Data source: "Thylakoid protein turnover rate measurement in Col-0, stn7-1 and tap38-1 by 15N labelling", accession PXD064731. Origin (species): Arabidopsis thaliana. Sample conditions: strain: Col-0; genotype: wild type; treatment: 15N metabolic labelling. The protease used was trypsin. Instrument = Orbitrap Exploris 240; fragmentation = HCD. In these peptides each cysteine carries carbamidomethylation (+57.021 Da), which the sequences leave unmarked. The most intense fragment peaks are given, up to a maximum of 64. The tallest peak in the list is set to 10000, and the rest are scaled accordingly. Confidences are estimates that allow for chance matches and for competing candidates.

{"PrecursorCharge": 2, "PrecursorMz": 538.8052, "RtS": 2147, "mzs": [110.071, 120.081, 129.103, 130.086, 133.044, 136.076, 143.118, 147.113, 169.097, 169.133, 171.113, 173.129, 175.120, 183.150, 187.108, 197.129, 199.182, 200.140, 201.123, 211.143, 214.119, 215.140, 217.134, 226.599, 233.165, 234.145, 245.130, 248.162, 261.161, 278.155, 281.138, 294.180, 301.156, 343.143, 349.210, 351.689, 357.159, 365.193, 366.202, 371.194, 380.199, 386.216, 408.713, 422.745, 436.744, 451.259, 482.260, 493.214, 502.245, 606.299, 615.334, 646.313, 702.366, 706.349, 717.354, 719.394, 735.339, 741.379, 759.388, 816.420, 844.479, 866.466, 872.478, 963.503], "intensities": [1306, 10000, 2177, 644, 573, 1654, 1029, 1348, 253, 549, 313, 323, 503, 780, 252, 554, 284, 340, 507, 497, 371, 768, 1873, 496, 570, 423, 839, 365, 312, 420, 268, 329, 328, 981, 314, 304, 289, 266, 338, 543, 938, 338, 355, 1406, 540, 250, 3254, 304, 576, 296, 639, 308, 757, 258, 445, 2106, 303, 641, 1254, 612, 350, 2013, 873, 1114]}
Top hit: IPFGAQ[+0.9840]ITTK [95%]
Modifications: deamidation on Q6 | Elemental formula: C50H81N11O15 | Calculated monoisotopic mass: 1075.5914 Da | Mass error: +4.2 ppm | Intensity explained: 56% | Cleavages seen: 6 of 9 | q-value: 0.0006
Labelled peaks: 147.113 y1+, 248.162 y2+, 349.210 y3+, 719.394 y7+, 866.466 y8+, 963.503 y9+, 482.260 y9++, 211.143 b2+, 129.103 y1-H2O+, 130.086 y1-NH3+, 702.366 y7-NH3+, 351.689 y7-NH3++, 183.150 a2+, 197.129 int(IT-H2O), 215.140 int(IT), 217.134 int(PF-CO), 245.130 int(PF), 371.194 int(GAQ[+0.9840]I), 120.081 Imm-F